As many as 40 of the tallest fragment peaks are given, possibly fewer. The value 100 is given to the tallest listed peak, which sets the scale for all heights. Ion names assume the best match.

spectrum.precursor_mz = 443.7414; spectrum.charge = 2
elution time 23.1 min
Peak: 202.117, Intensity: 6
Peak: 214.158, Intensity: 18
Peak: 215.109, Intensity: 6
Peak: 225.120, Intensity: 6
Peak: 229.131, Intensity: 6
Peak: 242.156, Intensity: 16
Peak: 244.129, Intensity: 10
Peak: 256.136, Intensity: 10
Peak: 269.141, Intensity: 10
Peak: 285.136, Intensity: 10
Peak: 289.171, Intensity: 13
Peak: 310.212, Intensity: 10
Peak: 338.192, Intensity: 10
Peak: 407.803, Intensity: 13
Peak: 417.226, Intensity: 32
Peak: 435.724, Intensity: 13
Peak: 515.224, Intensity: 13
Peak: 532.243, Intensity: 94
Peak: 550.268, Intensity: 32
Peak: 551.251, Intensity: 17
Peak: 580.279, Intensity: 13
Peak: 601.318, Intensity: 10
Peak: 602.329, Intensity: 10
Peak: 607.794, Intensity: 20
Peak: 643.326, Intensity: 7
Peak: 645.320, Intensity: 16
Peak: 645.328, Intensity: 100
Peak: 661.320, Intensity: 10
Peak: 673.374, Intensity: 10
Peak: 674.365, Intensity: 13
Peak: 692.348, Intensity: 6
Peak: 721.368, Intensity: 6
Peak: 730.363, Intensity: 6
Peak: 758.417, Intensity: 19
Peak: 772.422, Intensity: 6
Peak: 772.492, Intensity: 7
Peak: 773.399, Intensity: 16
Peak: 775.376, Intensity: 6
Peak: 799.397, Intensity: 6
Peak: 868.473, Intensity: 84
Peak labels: 214.158 is a2, 225.120 is b2-NH3, 417.226 is y3, 515.224 is y4-NH3, 532.243 is y4, 645.328 is y5, 758.417 is y6
Best candidate: QLLDQNR
Chance of being right: 95%
Modified residues: none | Elemental formula: C36H63N13O13 | Precursor mass error: +1.6 ppm | Explained intensity: 40% | Cleavages seen: 4 of 6 | Observed mass: 885.468 Da

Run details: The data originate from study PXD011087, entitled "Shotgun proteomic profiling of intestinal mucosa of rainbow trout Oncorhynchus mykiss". Sample species: Oncorhynchus mykiss. Experimental condition: material: posterior intestinal mucosa; treatment: mock exposure (sterile tryptic soya broth); time: 3 days post exposure; extract: FASP tryptic digest. Digestion was done with trypsin. The mass spectrometer used for acquisition was TripleTOF 5600.